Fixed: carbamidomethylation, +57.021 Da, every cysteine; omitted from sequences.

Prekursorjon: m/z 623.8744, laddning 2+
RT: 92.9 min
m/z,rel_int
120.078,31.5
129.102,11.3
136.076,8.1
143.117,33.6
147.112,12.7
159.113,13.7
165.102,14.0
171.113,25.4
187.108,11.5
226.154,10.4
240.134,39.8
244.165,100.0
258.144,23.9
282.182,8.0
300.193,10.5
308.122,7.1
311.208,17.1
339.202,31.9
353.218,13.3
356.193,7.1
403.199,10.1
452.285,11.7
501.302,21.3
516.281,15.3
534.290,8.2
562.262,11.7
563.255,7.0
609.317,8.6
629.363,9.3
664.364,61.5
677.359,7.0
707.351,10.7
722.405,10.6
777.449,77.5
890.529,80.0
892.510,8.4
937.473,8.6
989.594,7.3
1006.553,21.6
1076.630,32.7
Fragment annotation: 147.112 -> y1 +K, 244.165 -> y2 +P, 501.302 -> y5 +GSI, 664.364 -> y6 +Y, 777.449 -> y7 +L, 890.529 -> y8 +L, 989.594 -> y9 +V, 1076.630 -> y10 +S, 171.113 -> b2 +GL, 258.144 -> b3 +S, 129.102 -> y1-H2O, 226.154 -> y2-H2O, 240.134 -> b3-H2O, 339.202 -> b4-H2O, 452.285 -> b5-H2O, 143.117 -> a2, 159.113 -> internal SV-CO, 187.108 -> internal SV, 282.182 -> internal LSV-H2O, 300.193 -> internal LSV, 308.122 -> internal YGS, 136.076 -> imm. Y
Best hit: GLSVLLYGSIPK (confidence 99%)
Mods: none | Calculated monoisotopic mass: 1245.7333 Da | Mass error: +0.8 ppm | Bond coverage: 8 of 11 | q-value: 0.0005 | Observed mass: 1245.734 Da

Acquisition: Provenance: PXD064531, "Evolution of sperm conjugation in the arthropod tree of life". Proteins were subjected to digestion with trypsin. Spectrometer: Orbitrap Fusion Lumos.